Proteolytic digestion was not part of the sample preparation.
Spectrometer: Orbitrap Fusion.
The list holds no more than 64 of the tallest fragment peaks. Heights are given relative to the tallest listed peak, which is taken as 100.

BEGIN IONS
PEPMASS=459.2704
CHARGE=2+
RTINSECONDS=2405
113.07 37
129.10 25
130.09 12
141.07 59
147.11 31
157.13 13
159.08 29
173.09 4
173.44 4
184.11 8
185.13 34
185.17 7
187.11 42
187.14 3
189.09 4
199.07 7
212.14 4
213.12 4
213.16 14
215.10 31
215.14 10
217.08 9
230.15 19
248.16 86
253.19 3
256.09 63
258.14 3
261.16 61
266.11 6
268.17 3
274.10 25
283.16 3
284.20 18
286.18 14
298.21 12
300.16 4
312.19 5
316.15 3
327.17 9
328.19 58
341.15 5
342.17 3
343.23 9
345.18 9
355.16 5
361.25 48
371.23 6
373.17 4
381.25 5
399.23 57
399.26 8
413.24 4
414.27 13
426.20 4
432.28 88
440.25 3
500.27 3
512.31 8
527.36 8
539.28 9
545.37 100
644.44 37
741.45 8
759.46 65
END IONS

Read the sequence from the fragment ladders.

The precursor ion (m/z 459.2704, charge 2+) has a neutral mass of 916.526 Da.

y-ion series, C-terminus onward, starting at 19.018 (water plus a proton):
y1 147.11: +128.09 = K
y2 248.16: +101.05 = T
y3 361.25: +113.09 = L/I
y4 432.28: +71.03 = A
y5 545.37: +113.09 = L/I
y6 644.44: +99.07 = V
y7 759.46: +115.02 = D
Remainder from the last y ion to MH+: 158.07 = a gap that may be A + S, or G + T (this step gives no order)

b ions, from the N-terminus, starting at a proton (1.007):
b2 159.08: +158.07 = a gap that may be A + S, or G + T (this step gives no order)
b3 274.10: +115.02 = D
b4 373.17: +99.07 = V

Sequence with mass gaps: (158.07 Da)DVLALTK. L stands for leucine or isoleucine, which have the same mass.

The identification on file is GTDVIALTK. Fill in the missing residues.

158.07 = GT (calculated 158.069)
Peptide mass: 916.523 Da (calculated).

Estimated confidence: very high
Assignments:
y1-H2O	129.10
y1-NH3	130.09
b2-H2O	141.07
y1	147.11
int(IA-CO)	157.13
b2	159.08
int(IA)	185.13
int(VI-CO)	185.17
int(DV-CO)	187.11
int(LT-CO)	187.14
int(TD-CO)	189.09
int(TD-H2O)	199.07
int(VI)	213.16
int(DV)	215.10
int(LT)	215.14
int(TD)	217.08
y2-H2O	230.15
y2	248.16
b3-H2O	256.09
int(ALT-H2O)	268.17
b3	274.10
int(VIA)	284.20
int(ALT)	286.18
int(IAL)	298.21
int(TDV)	316.15
int(DVI)	328.19
y3-H2O	343.23
a4	345.18
b4-H2O	355.16
y3	361.25
y7-H2O++	371.23
b4	373.17
int(DVIA)	399.23
int(IALT)	399.26
y4-H2O	414.27
y4	432.28
y5-H2O	527.36
b6-H2O	539.28
y5	545.37
y6	644.44
y7-H2O	741.45
y7	759.46